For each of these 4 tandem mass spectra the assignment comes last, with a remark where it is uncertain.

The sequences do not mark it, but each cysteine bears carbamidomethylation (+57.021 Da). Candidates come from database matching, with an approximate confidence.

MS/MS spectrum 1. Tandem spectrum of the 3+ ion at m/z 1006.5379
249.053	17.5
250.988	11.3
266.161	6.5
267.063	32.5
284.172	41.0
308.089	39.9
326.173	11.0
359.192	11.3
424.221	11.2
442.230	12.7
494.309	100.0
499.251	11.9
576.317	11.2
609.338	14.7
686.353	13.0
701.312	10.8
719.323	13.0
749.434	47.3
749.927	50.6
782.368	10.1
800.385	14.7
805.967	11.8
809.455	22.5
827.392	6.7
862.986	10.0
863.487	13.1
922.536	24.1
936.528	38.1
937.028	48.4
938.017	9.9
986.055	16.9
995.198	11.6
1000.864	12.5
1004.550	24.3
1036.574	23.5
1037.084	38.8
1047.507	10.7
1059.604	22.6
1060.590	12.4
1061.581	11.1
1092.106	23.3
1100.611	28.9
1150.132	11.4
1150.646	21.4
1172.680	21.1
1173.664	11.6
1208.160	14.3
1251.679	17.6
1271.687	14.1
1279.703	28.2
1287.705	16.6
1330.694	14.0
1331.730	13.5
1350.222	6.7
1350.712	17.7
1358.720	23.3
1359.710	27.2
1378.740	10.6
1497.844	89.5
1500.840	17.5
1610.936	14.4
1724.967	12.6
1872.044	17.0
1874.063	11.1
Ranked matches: {"TSLGTGSDVQTVFNLPIDLHLTVDPIHK": 0.75}
Ion assignments: 266.161 y2-H2O | 284.172 y2 | 326.173 int PID | 359.192 b4 | 442.230 b5-H2O | 494.309 y4 | 499.251 b6-H2O | 576.317 int PIDLH | 609.338 y5 | 701.312 b8-H2O | 719.323 b8 | 749.434 y13(2+) | 800.385 b9-H2O | 805.967 y14(2+) | 809.455 y7 | 862.986 y15(2+) | 863.487 y15(2+) isotope | 922.536 y8 | 936.528 y16(2+) | 937.028 y16(2+) isotope | 986.055 y17(2+) | 1000.864 p-NH3(3+) | 1036.574 y18(2+) | 1037.084 y18(2+) isotope | 1047.507 b11 | 1059.604 y9 | 1092.106 y19-NH3(2+) | 1100.611 y19(2+) | 1150.132 y20(2+) | 1172.680 y10 | 1279.703 y23(2+) | 1287.705 y11 | 1350.222 y25-NH3(2+) | 1350.712 y25-NH3(2+) isotope | 1358.720 y25(2+) | 1497.844 y13 | 1610.936 y14 | 1724.967 y15 | 1872.044 y16

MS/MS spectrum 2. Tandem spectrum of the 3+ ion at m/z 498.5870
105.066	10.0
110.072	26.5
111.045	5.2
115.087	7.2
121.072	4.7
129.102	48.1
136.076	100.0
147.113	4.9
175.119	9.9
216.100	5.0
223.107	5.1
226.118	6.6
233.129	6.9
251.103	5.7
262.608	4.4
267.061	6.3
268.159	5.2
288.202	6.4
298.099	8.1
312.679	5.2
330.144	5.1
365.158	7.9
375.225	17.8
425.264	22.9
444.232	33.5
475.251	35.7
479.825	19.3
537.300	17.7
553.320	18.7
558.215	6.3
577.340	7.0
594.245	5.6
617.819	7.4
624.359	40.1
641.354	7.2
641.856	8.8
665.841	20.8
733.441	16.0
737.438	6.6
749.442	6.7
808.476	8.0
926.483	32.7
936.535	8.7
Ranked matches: {"YPCHQALAQHLR": 0.75}
Ion assignments: 110.072 H immonium | 136.076 Y immonium | 175.119 y1 | 233.129 a2 | 288.202 y2 | 312.679 y5(2+) | 425.264 y3 | 444.232 y11(3+) | 537.300 y9(2+) | 553.320 y4 | 558.215 b4 | 594.245 int PCHQA | 624.359 y5 | 665.841 y11(2+) | 737.438 y6 | 808.476 y7 | 936.535 y8

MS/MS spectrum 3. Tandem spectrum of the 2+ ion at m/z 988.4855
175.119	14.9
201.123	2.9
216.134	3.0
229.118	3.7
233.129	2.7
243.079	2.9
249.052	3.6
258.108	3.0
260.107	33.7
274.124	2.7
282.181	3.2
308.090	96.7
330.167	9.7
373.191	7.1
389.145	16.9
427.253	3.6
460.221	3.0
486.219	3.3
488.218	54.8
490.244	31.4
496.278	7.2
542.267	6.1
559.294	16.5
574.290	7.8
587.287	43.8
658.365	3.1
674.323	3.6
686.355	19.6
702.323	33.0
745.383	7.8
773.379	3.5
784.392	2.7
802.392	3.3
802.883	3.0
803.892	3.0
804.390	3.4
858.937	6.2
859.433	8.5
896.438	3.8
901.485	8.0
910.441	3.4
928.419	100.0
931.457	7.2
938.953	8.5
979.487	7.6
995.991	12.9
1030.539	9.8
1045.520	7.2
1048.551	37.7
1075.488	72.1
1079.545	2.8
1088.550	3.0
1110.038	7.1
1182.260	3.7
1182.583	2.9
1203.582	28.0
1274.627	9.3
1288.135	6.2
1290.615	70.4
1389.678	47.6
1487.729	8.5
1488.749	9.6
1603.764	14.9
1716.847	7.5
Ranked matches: {"VCLDVVSKFPEPDWER": 0.75}
Ion assignments: 175.119 y1 | 201.123 int LD-CO | 216.134 int SK | 229.118 int LD | 260.107 b2 | 274.124 int CL | 373.191 b3 | 427.253 int LDVV | 460.221 a4 | 488.218 b4 | 490.244 y3 | 559.294 a5 | 587.287 b5 | 686.355 b6 | 702.323 y5 | 773.379 b7 | 802.392 y13(2+) | 858.937 y14(2+) | 859.433 y14(2+) isotope | 901.485 b8 | 928.419 y7 | 938.953 y15(2+) | 979.487 p-H2O(2+) | 1030.539 b9-H2O | 1048.551 b9 | 1075.488 y8 | 1203.582 y9 | 1290.615 y10 | 1389.678 y11 | 1488.749 y12 | 1603.764 y13 | 1716.847 y14

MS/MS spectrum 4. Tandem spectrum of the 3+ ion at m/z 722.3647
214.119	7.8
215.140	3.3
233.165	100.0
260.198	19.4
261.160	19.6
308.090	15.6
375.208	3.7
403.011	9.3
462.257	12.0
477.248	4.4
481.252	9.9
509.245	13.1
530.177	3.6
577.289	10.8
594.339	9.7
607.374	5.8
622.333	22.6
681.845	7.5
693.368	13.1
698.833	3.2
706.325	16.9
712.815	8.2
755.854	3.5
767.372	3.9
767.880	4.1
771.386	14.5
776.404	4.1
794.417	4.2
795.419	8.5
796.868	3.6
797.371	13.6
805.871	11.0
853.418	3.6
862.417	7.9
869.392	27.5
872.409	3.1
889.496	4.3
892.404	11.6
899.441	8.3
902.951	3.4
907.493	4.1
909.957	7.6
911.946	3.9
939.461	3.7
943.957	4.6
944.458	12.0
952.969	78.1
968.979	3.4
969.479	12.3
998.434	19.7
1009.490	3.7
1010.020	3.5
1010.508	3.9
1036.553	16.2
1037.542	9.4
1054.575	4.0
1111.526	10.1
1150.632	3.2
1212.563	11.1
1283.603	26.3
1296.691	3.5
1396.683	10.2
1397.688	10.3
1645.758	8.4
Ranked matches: {"FISGLNHLATLEYEDSDIK": 0.75}
Ion assignments: 215.140 int TL | 233.165 a2 | 260.198 y2 | 261.160 b2 | 462.257 y4 | 577.289 y5 | 706.325 y6 | 767.372 y13(2+) | 767.880 y13(2+) isotope | 869.392 y7 | 943.957 y17-H2O(2+) | 944.458 b17-H2O(2+) | 952.969 y17(2+) | 998.434 y8 | 1036.553 b10-H2O | 1037.542 b10-NH3 | 1054.575 b10 | 1111.526 y9 | 1150.632 b11-NH3 | 1212.563 y10 | 1283.603 y11 | 1296.691 b12 | 1396.683 y12 | 1397.688 y12 isotope

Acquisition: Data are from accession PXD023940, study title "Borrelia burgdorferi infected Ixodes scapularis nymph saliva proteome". The sample: organism: Ixodes scapularis; material: saliva. Proteolysis: trypsin. The mass spectrometer used for acquisition was Q Exactive.